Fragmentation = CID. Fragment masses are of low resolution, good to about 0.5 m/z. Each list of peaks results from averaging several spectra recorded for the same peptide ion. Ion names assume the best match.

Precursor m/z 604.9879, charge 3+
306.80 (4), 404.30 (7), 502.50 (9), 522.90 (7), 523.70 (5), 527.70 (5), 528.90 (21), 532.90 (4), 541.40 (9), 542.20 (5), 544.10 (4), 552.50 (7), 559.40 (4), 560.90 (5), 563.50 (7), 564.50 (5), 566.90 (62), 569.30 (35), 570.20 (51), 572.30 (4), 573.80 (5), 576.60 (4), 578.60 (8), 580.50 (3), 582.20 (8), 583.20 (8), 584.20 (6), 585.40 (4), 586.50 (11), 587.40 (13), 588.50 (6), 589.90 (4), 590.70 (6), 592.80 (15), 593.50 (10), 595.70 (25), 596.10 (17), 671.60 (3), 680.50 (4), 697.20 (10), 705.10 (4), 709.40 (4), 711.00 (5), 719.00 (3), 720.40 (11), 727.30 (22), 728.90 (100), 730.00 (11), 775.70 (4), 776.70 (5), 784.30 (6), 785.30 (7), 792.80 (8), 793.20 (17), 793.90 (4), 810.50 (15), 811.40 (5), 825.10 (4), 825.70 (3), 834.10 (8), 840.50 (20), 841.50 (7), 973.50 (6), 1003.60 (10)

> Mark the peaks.
y4 at 404.30, y5 +H at 541.40, y7 +DA at 727.30, y8 +L at 840.50, y9 +Y at 1003.60, y9^2 at 502.50, y13^2 at 728.90, y14^2 +K at 793.20, y15^3 +L at 566.90, b5 at 583.20, b7 +NL at 810.50, b8 +Y at 973.50, b15^2 at 834.10, y7-18 at 709.40, b10-17^2 or b10-18^2 at 592.80, b6 or b12-17^2 at 697.20, b7 iso1 at 811.40, y8 iso1 at 841.50

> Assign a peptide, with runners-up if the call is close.
1. DLKPENLYLDAHGSIK | secure, 99%

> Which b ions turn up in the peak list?
b5, b7, b8 and b15.

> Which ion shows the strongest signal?
The peak at m/z 728.90 is y13^2: the last 13 residues (PENLYLDAHGSIK), charge 2+.

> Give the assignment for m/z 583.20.
Peak at m/z 583.20, assigned b5: the first 5 residues (DLKPE), charge 1+.

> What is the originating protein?
Mitosis inducer protein kinase cdr2 (cdr2, P87050), residues 133 to 148.